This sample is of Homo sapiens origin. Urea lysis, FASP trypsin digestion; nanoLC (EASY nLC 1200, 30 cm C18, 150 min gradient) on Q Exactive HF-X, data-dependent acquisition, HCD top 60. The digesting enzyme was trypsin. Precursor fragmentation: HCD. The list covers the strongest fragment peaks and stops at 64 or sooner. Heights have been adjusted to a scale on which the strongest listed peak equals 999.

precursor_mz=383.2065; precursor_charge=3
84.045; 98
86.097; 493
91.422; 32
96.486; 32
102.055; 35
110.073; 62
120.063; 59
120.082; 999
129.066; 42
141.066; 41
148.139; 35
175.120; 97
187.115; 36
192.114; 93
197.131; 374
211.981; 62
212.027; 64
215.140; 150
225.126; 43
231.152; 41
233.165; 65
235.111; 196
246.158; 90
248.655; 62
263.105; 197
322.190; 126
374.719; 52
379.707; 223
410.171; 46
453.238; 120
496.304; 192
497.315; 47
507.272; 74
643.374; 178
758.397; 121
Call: ELFDFLHAR, probability 99%
Modified residues: none | Formula: C54H78N14O14 | Calculated monoisotopic mass: 1146.5822 Da | Bonds covered: 7 of 8 | Organism: Homo sapiens
Assigned peaks:
84.045 imm E-H2O
86.097 imm L/I
102.055 a1
110.073 imm H
120.082 imm F
175.120 y1
192.114 y3^2+
215.140 a2
225.126 b2-H2O
235.111 FD-CO internal
246.158 y2
248.655 y4^2+
263.105 FD internal
322.190 y5^2+
379.707 y6^2+
410.171 FDF internal
453.238 y7^2+
496.304 y4
643.374 y5
758.397 y6